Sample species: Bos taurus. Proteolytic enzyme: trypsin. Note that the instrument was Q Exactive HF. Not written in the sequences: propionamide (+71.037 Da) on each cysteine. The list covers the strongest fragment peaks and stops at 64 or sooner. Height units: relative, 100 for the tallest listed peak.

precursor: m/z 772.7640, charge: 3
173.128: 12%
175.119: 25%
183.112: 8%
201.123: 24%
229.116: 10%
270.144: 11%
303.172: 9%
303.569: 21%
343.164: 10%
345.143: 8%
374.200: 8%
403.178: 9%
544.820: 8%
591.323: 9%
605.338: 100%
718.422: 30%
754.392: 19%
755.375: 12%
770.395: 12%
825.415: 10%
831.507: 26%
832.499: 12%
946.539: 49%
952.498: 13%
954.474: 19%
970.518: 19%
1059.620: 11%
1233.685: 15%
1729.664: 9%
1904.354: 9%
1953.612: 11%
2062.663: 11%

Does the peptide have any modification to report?
The answer is no.

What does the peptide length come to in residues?
Length: 21 residues.

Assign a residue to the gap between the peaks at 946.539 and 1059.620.
Subtraction gives 113.081, which matches the residue mass of leucine or isoleucine (L/I) (113.084).

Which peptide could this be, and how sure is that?
1) VTDQVLNSIISSLDLLPYGLR, near certain, 99%

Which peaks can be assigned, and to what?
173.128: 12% a2+
175.119: 25% y1+
183.112: 8% b2-H2O+
201.123: 24% b2+
229.116: 10% internal-LD
270.144: 11% n/a
303.172: 9% y5++
303.569: 21% n/a
343.164: 10% n/a
345.143: 8% n/a
374.200: 8% n/a
403.178: 9% n/a
544.820: 8% n/a
591.323: 9% n/a
605.338: 100% y5+
718.422: 30% y6+
754.392: 19% n/a
755.375: 12% n/a
770.395: 12% b7+
825.415: 10% n/a
831.507: 26% y7+
832.499: 12% n/a
946.539: 49% y8+
952.498: 13% b9-H2O+
954.474: 19% n/a
970.518: 19% b9+
1059.620: 11% y9+
1233.685: 15% y11+
1729.664: 9% n/a
1904.354: 9% n/a
1953.612: 11% n/a
2062.663: 11% n/a

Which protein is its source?
IQ motif containing GTPase activating protein 2 (IQGAP2, A0AAA9TLU6), residues 1058 to 1078.

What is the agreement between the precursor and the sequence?
The expected m/z is 772.7652, making the error -1.5 ppm.